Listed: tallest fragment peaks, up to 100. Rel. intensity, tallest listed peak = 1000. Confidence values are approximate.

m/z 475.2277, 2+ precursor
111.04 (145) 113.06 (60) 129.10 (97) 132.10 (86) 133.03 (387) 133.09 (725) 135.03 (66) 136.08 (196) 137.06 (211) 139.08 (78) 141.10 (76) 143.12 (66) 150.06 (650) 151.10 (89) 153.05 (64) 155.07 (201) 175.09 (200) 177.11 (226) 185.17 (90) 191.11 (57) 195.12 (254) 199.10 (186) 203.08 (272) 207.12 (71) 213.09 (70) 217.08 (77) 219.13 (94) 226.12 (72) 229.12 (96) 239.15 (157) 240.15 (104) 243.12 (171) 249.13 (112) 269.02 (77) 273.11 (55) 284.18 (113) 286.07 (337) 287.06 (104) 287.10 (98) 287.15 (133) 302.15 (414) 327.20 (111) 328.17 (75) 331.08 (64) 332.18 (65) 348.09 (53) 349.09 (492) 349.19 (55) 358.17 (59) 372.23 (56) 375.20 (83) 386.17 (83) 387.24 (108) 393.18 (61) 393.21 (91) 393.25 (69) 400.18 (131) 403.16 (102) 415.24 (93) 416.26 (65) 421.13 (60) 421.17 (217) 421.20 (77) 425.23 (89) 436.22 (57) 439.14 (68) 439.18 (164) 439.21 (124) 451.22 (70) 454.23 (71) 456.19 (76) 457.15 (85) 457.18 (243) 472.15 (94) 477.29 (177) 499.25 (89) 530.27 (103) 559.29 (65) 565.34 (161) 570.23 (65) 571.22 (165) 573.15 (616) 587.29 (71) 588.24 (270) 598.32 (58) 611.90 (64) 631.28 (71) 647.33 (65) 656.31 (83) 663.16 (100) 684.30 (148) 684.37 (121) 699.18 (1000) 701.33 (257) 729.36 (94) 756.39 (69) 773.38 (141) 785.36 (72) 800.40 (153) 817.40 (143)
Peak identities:
150.06,y(1)
249.13,y(2)
203.08,b(2)
302.15,b(3)
415.24,b(4)
530.27,b(5)
587.29,b(6)
701.33,b(7)
800.40,b(8)
631.28,y(6)-NH3
729.36,y(7)-H2O
684.30,b(7)-NH3
175.09,a(2)
387.24,a(4)
559.29,a(6)
Hits: {"MAVIDGNVM": 0.99}
PTMs: none
Molecular formula: C39H68N10O13S2
Calculated mass: 948.4409 Da
Intensity explained: 19%
Protein match: Clustered mitochondria protein homolog (CLUH, O75153)
Location: 398-406
Organism: Homo sapiens
Stretches of unproven order: M1-A2

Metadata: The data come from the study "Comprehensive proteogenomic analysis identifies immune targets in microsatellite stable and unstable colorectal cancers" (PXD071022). Source organism: Homo sapiens. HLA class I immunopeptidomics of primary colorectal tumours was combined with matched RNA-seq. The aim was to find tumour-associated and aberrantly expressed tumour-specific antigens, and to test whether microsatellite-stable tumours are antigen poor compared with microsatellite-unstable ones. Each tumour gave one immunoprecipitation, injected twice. Conditions of this sample: material: primary tumor tissue (rectum); clinical group: rectum adenocarcinoma; extract: HLA class I peptides (W6/32 immunoprecipitation). The spectra come from peptides that were not subjected to protease digestion. Instrument for these spectra: Orbitrap Ascend.